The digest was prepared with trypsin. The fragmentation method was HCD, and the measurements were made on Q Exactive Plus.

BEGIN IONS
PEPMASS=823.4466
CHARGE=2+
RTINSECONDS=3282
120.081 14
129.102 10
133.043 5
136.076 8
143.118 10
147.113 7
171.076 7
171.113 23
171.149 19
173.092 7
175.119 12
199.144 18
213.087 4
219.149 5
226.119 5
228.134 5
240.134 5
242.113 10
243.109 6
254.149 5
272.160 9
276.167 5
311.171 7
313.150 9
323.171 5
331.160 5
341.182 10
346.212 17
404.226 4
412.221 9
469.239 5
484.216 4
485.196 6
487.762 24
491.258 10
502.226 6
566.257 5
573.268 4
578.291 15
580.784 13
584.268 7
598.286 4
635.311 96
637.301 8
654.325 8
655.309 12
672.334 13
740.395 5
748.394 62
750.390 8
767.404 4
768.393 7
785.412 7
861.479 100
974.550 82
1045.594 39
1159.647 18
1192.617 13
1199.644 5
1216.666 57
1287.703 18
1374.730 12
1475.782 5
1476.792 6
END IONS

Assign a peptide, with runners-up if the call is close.
VATSAGNAILLGSSQTR - confident, 99%

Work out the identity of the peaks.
[(143.12, "a2"), (171.11, "b2"), (173.09, "internal AT"), (175.12, "y1"), (243.11, "internal AGN"), (254.15, "b3-H2O"), (272.16, "b3"), (276.17, "y2"), (331.16, "internal ATSA"), (341.18, "b4-H2O"), (404.23, "y3"), (412.22, "b5-H2O"), (469.24, "b6-H2O"), (491.26, "y4"), (578.29, "y5"), (584.27, "b7-NH3"), (635.31, "y6"), (654.33, "b8-H2O"), (655.31, "b8-NH3"), (672.33, "b8"), (748.39, "y7"), (767.40, "b9-H2O"), (768.39, "b9-NH3"), (785.41, "b9"), (861.48, "y8"), (1045.59, "y10"), (1159.65, "y11"), (1199.64, "y12-NH3"), (1216.67, "y12"), (1287.70, "y13"), (1374.73, "y14"), (1475.78, "y15"), (1476.79, "y15 iso1")]

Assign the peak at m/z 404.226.
m/z 404.226 represents y3, namely the last 3 residues (QTR), charge 1+.

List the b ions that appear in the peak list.
b2, b3, b8 and b9.

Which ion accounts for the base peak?
m/z 861.479 is assigned as y8, that is, the last 8 residues (LLGSSQTR), charge 1+.

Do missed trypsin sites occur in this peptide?
None present.